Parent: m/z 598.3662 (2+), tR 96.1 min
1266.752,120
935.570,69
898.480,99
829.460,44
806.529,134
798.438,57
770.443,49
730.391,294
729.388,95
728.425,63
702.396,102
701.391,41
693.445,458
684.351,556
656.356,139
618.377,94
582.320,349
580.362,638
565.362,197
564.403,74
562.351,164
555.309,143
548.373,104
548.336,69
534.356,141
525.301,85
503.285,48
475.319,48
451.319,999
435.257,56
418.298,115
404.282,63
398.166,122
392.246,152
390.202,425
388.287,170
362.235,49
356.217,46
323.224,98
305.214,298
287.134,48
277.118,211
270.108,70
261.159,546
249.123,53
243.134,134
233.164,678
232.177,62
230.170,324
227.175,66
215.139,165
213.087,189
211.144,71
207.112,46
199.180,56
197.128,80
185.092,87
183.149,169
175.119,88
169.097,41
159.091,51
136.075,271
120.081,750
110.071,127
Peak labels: 120.081 -> imm(F) | 199.180 -> IL-CO internal | 215.139 -> EI-CO internal | 227.175 -> IL internal | 233.164 -> a(2) | 243.134 -> EI internal | 249.123 -> FE-CO internal | 261.159 -> b(2) | 277.118 -> FE internal | 305.214 -> cleaved tag | 356.217 -> EIL internal | 390.202 -> b(3) | 451.319 -> y(1) | 503.285 -> b(4) | 562.351 -> y(2)-H2O | 580.362 -> y(2) | 693.445 -> y(3) | 806.529 -> y(4) | 935.570 -> y(5)
Candidate peptides:
1. IFEILEK[TMTpro] - possible
2. LFELLEK[TMTpro] - unlikely

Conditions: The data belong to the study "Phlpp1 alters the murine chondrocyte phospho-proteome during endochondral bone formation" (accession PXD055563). The sample originates from Mus musculus. The sample: material: chondrocytes; extract: total protein (unenriched); fraction: 09. The digesting enzyme was trypsin. Spectra from Orbitrap Fusion Lumos.